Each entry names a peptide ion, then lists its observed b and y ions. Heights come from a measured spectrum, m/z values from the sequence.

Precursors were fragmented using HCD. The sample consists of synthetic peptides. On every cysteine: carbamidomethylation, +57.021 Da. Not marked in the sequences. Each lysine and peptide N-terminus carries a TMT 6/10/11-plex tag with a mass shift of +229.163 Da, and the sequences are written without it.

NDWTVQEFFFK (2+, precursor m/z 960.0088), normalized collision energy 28
344.213 Th, 19 = b1 / 376.276 Th, 43 = y1 / 459.240 Th, 100 = b2 / 523.344 Th, 38 = y2 / 645.319 Th, 28 = b3 /
670.413 Th, 30 = y3 / 746.367 Th, 37 = b4 / 817.481 Th, 37 = y4 / 845.435 Th, 35 = b5 / 946.524 Th, 24 = y5 /
973.494 Th, 23 = b6 / 1074.582 Th, 36 = y6 / 1102.537 Th, 33 = b7 / 1173.651 Th, 20 = y7 / 1249.605 Th, 21 = b8 /
1274.698 Th, 23 = y8 / 1396.673 Th, 17 = b9 / 1460.778 Th, 33 = y9 / 1543.742 Th, 9 = b10 / 1575.804 Th, 7 = y10

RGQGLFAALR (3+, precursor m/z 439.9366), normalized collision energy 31
175.119 Th, 59 = y1 / 193.639 Th, 5 = b1^2 / 222.150 Th, 5 = b2^2 / 286.179 Th, 4 = b3^2 / 288.203 Th, 4 = y2 /
289.176 Th, 6 = y5^2 / 314.690 Th, 12 = b4^2 / 359.240 Th, 22 = y3 / 371.232 Th, 14 = b5^2 / 430.277 Th, 51 = y4 /
443.293 Th, 7 = b2 / 444.766 Th, 31 = b6^2 / 480.285 Th, 72 = b7^2 / 515.803 Th, 100 = b8^2 / 572.345 Th, 22 = b9^2 /
577.346 Th, 59 = y5 / 628.373 Th, 3 = b4 / 690.430 Th, 8 = y6 / 741.457 Th, 4 = b5 / 747.451 Th, 9 = y7 /
875.510 Th, 3 = y8 / 888.525 Th, 3 = b6 / 932.531 Th, 5 = y9 / 959.562 Th, 4 = b7 / 1030.599 Th, 13 = b8

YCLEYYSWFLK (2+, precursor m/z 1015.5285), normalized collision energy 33
376.276 Th, 100 = y1 / 393.234 Th, 54 = b1 / 489.360 Th, 60 = y2 / 553.264 Th, 49 = b2 / 636.428 Th, 56 = y3 /
666.348 Th, 35 = b3 / 795.391 Th, 78 = b4 / 822.508 Th, 31 = y4 / 909.540 Th, 47 = y5 / 958.454 Th, 58 = b5 /
1072.603 Th, 30 = y6 / 1121.517 Th, 30 = b6 / 1208.550 Th, 29 = b7 / 1235.666 Th, 27 = y7 / 1364.709 Th, 16 = y8 /
1394.629 Th, 9 = b8 / 1477.793 Th, 4 = y9 / 1541.697 Th, 14 = b9 / 1637.823 Th, 8 = y10 / 1654.781 Th, 8 = b10

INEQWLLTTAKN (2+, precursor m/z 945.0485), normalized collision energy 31
343.254 Th, 53 = b1 / 457.297 Th, 23 = b2 / 490.319 Th, 24 = y2 / 561.356 Th, 23 = y3 / 586.340 Th, 40 = b3 /
662.403 Th, 26 = y4 / 714.398 Th, 49 = b4 / 763.451 Th, 44 = y5 / 876.535 Th, 38 = y6 / 879.022 Th, 100 = b11^2 /
900.478 Th, 39 = b5 / 989.619 Th, 28 = y7 / 1013.562 Th, 40 = b6 / 1126.646 Th, 22 = b7 / 1175.699 Th, 16 = y8 /
1227.693 Th, 8 = b8 / 1303.757 Th, 7 = y9 / 1328.741 Th, 3 = b9 / 1399.778 Th, 2 = b10 / 1432.800 Th, 3 = y10 /
1546.843 Th, 5 = y11

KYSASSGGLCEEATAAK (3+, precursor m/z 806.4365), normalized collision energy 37
294.218 Th, 5 = b1^2 / 375.749 Th, 4 = b2^2 / 376.276 Th, 52 = y1 / 419.265 Th, 12 = b3^2 / 447.313 Th, 66 = y2 /
454.784 Th, 11 = b4^2 / 498.300 Th, 17 = b5^2 / 518.350 Th, 63 = y3 / 541.816 Th, 14 = b6^2 / 570.327 Th, 26 = b7^2 /
587.428 Th, 16 = b1 / 598.837 Th, 100 = b8^2 / 619.398 Th, 70 = y4 / 655.379 Th, 41 = b9^2 / 690.435 Th, 55 = y5 /
735.395 Th, 32 = b10^2 / 750.491 Th, 6 = b2 / 799.916 Th, 32 = b11^2 / 819.477 Th, 29 = y6 / 837.523 Th, 6 = b3 /
864.437 Th, 28 = b12^2 / 899.956 Th, 10 = b13^2 / 908.561 Th, 8 = b4 / 948.520 Th, 17 = y7 / 995.593 Th, 7 = b5 /
1082.625 Th, 5 = b6 / 1108.551 Th, 13 = y8 / 1139.646 Th, 6 = b7 / 1196.668 Th, 17 = b8 / 1221.635 Th, 1 = y9 /
1278.656 Th, 1 = y10 / 1309.752 Th, 10 = b9 / 1335.678 Th, 1 = y11 / 1469.782 Th, 1 = b10 / 1598.825 Th, 1 = b11